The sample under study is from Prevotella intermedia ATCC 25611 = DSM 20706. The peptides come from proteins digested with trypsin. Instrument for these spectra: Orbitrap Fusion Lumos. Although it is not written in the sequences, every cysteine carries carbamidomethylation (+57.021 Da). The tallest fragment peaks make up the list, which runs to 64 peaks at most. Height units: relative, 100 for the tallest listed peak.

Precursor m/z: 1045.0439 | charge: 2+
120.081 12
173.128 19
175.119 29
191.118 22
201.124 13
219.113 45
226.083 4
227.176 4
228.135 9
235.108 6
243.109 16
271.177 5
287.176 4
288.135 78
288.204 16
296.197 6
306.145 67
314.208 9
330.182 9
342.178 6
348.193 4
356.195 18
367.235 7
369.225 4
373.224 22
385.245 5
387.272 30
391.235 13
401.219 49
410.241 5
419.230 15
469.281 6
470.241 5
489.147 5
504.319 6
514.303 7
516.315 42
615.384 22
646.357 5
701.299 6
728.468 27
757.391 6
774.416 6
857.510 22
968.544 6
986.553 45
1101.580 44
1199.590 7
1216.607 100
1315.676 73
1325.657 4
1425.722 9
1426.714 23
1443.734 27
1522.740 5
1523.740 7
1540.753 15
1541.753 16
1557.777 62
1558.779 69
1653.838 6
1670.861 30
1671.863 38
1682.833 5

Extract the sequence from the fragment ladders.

The precursor m/z of 1045.0439 at charge 2+ translates to a neutral mass of 2088.073 Da.

The y ions, taken from the C-terminus, build up from water plus a proton (19.018):
y1 175.119: +156.101 = R
y2 288.204: +113.085 = L/I
y3 387.272: +99.068 = V
y4 516.315: +129.043 = E
y5 615.384: +99.069 = V
y6 728.468: +113.084 = L/I
y7 857.510: +129.042 = E
y8 986.553: +129.043 = E
y9 1101.580: +115.027 = D
y10 1216.607: +115.027 = D
y11 1315.676: +99.069 = V
y12 1443.734: +128.058 = Q
y13 1557.777: +114.043 = N
y14 1670.861: +113.084 = L/I
From the last y ion to the intact peptide (MH+): 418.22 = residues left unassigned

b ladder, read from the N-terminal end, beginning with a proton (1.007):
b2 219.113: +218.106 = a gap, perhaps A + F
b3 306.145: +87.032 = S
b4 419.230: +113.085 = L/I
b6 646.357: +227.127 = a gap, perhaps A + R, or L/I + N, or Q + V
b7 774.416: +128.059 = Q

Combined: [gap 218.106]SLLNQVDDEELVEVLR. These steps give only the mass of each gap. Leu and Ile weigh the same, so both are written L.

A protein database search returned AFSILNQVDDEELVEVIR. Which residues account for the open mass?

218.106 = AF (calculated 218.106)
Its calculated mass is 2088.074 Da, and the precursor gives 2088.073.

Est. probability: 99%
Fragment annotation: 175.119: y1+ +R; 288.204: y2+ +I; 387.272: y3+ +V; 516.315: y4+ +E; 615.384: y5+ +V; 728.468: y6+ +L; 857.510: y7+ +E; 986.553: y8+ +E; 1101.580: y9+ +D; 1216.607: y10+ +D; 1315.676: y11+ +V; 1443.734: y12+ +Q; 1557.777: y13+ +N; 1670.861: y14+ +L; 219.113: b2+ +AF; 306.145: b3+ +S; 419.230: b4+ +I; 646.357: b6+ +LN; 774.416: b7+ +Q; 271.177: y2-NH3+; 968.544: y8-H2O+; 1199.590: y10-NH3+; 1425.722: y12-H2O+; 1426.714: y12-NH3+; 1540.753: y13-NH3+; 1653.838: y14-NH3+; 288.135: b3-H2O+; 401.219: b4-H2O+; 514.303: b5-H2O+; 757.391: b7-NH3+; 191.118: a2+; 391.235: a4+; 173.128: internal SI-CO; 201.124: internal SI; 227.176: internal IL; 228.135: internal LN; 235.108: internal FS; 243.109: internal NQ; 296.197: internal SIL-H2O; 314.208: internal SIL; 330.182: internal FSI-H2O; 342.178: internal NQV; 348.193: internal FSI; 356.195: internal LNQ; 469.281: internal ILNQ; 489.147: internal DDEE; 120.081: imm. F; 1541.753: y13-NH3+ isotope; 1558.779: y13+ isotope; 1671.863: y14+ isotope